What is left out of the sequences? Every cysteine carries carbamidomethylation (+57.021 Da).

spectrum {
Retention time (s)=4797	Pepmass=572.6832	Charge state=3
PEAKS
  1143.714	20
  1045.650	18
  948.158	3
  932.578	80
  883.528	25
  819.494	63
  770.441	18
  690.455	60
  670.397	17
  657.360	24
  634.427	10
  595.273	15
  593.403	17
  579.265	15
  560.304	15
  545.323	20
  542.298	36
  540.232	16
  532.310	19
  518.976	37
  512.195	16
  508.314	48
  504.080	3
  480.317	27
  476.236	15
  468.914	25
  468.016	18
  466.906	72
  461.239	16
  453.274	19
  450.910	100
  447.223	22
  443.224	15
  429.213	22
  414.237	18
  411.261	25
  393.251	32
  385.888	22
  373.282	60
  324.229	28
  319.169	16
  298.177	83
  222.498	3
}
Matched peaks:
298.177: int PLS
324.229: int IPL
373.282: y3
411.261: int IPLS
447.223: int LEGF
508.314: int PLSPI
657.360: int PILEGF
690.455: y6
819.494: y7
932.578: y8
1045.650: y9
Interpretation: YIPLSPILEGFIILK [fairly high, 90%]
Modified residues: none
Formula: C86H138N16O20
Monoisotopic mass: 1715.0273 Da
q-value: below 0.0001
Protein match: 26S proteasome non-ATPase regulatory subunit 2 homolog A (RPN1A, Q9SIV2)
Location: 869-883
Precursor neutral mass: 1715.028 Da

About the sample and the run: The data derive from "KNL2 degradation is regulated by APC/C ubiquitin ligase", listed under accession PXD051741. The biological material was derived from Arabidopsis thaliana. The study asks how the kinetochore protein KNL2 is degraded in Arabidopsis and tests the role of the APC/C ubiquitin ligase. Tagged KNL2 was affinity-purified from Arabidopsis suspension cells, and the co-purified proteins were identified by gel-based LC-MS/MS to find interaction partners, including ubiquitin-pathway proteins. The sample: extract: IgG bead affinity purification, in-gel tryptic digest. The protease used was trypsin. The measurements were made on maXis.